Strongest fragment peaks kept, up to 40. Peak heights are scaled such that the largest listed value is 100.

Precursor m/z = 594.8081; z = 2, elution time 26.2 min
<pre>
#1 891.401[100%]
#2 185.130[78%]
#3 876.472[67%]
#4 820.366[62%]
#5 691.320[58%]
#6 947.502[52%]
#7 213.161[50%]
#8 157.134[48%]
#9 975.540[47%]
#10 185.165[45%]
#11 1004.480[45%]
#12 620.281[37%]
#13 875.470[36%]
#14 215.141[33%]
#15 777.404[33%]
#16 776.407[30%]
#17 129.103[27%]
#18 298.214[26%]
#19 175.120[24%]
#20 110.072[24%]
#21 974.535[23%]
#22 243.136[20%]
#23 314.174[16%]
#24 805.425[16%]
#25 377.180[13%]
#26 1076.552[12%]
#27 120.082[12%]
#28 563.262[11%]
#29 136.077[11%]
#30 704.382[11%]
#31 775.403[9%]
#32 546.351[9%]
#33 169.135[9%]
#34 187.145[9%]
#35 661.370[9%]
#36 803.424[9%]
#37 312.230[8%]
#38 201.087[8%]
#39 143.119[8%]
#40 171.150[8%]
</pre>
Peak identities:
mz,ion
175.12,y1
377.18,y3
563.26,y4
620.28,y5
691.32,y6
820.37,y7
891.40,y8
1004.48,y9
185.13,b2
298.21,b3
157.13,a2
201.09,AE internal
314.17,LAE internal
Top hit: ALLAEAGWSDR (0.99)
Modified residues: none
Matched intensity: 46%
Bond coverage: 8 of 10
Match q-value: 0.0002
Observed mass: 1187.602 Da
Order not fixed by the main ion series: A1-L2, S9-D10

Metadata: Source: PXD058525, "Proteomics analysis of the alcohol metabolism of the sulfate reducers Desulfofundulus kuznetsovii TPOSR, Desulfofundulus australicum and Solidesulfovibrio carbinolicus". Recorded for this sample: material: cells; genotype: wild type; treatment: electron donor: ethanol; dose: 20 mM; medium: sulfate basal medium with cobalt and vitamin B12; time: mid-exponential phase. The enzyme used for digestion was trypsin. Note that the data were acquired on Orbitrap Exploris 480 with HCD fragmentation.